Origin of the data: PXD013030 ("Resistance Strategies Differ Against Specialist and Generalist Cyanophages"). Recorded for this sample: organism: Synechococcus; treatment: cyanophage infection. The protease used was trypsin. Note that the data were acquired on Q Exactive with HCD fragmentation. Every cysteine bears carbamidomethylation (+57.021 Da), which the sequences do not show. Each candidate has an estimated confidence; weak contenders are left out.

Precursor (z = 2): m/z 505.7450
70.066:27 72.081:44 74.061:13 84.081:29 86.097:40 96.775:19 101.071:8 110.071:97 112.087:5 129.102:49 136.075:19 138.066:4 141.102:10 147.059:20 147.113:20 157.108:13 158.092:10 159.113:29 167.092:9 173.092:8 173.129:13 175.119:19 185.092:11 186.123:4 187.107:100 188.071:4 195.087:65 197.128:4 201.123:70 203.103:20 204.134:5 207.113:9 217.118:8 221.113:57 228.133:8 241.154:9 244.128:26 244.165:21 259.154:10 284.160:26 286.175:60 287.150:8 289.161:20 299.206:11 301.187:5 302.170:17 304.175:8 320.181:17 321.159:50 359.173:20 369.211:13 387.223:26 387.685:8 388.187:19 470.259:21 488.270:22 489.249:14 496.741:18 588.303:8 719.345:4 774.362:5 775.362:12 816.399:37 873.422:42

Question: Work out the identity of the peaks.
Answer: y1 = 175.119, y5 = 588.303, y6 = 719.345, y7 = 816.399, y8 = 873.422, b2 = 195.087, y1-H2O = 157.108, y1-NH3 = 158.092, a2 = 167.092, precursor-H2O++ = 496.741, imm P = 70.066, imm V = 72.081, imm Q = 101.071, imm H = 110.071, imm R-NH3 = 112.087

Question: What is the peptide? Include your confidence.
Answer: HGPMQEVGR (very high, 98%)

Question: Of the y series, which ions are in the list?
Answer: y1, y5, y6, y7 and y8.